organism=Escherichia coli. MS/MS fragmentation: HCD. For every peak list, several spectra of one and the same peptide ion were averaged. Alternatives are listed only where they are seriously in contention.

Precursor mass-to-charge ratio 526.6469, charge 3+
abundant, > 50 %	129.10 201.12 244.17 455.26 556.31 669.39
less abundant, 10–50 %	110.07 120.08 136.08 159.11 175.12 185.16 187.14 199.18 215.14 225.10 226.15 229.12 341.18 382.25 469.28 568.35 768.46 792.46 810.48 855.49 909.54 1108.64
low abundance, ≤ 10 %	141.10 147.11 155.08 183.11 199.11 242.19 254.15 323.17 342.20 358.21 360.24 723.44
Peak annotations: y1-H2O = 129.10; y1 = 147.11; internal PG = 155.08; internal IT-CO = 187.14; internal TP = 199.11; a2 = 201.12; internal IT = 215.14; y2-H2O = 226.15; b2 = 229.12; internal IK = 242.19; y2 = 244.17; internal PGV = 254.15; y3-NH3 = 341.18; b3 = 342.20; y3 = 358.21; internal KPGV = 382.25; y4 = 455.26; y5 = 556.31; y6 = 669.39; b7 = 723.44; y7 = 768.46; b8-H2O = 792.46; b8 = 810.48; y8 = 855.49; b9 = 909.54; y11 = 1108.64
Call: DLIKPGVSVITPNPK (prob. 0.99)
Molecular formula: C72H124N18O21; Theoretical neutral mass: 1576.9188 Da; Explained intensity: 78%; From protein: Sulfate-binding protein (sbp, P0AG78); Protein positions: 133-147; Organism: Escherichia coli